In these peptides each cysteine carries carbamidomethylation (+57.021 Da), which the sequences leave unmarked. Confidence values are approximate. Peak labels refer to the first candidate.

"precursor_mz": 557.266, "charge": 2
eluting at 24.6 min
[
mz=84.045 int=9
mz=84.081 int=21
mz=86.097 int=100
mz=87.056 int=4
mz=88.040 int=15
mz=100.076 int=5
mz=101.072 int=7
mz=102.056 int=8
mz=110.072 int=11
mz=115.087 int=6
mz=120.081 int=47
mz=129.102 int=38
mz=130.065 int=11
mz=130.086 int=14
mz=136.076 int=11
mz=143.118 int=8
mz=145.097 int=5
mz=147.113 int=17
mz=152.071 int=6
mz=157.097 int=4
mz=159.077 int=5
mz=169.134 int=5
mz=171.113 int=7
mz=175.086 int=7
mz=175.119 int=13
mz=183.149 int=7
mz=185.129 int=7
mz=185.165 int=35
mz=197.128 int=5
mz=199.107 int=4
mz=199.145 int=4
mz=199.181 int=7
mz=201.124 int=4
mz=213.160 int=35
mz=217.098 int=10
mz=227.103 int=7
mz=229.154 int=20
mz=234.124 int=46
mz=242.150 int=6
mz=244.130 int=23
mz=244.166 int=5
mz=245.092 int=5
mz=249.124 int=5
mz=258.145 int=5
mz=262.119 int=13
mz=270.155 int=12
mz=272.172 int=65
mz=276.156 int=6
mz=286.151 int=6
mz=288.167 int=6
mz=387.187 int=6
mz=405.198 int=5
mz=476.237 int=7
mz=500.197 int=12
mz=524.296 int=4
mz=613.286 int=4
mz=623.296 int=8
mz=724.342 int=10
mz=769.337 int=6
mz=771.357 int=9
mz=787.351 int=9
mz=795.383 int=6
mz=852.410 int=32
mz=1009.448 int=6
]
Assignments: 84.045 -> Imm-E-18; 84.081 -> Imm-K-17; 87.056 -> a1; 102.056 -> Imm-E; 120.081 -> Imm-F; 129.102 -> y1-18; 130.086 -> y1-17; 147.113 -> y1; 234.124 -> a2; 245.092 -> b2-17; 258.145 -> y2-18; 262.119 -> b2; 276.156 -> y2; 387.187 -> y3-18; 405.198 -> y3; 476.237 -> y4; 623.296 -> y5; 724.342 -> y6; 795.383 -> y7; 852.410 -> y8
Proposed sequence: NFGATFAEEK
Match probability: 99%
Modified residues: none | Chemical formula: C50H72N12O17 | Explained intensity: 36% | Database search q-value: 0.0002 | Species: Anaerostipes caccae | Observed mass: 1112.517 Da

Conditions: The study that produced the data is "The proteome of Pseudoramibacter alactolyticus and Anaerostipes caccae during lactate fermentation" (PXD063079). Organisms in this study: Anaerostipes caccae and Pseudoramibacter alactolyticus. Conditions of this sample: material: cells; time: mid-exponential phase. Proteolysis: trypsin. How were the spectra acquired? On Q Exactive, using HCD.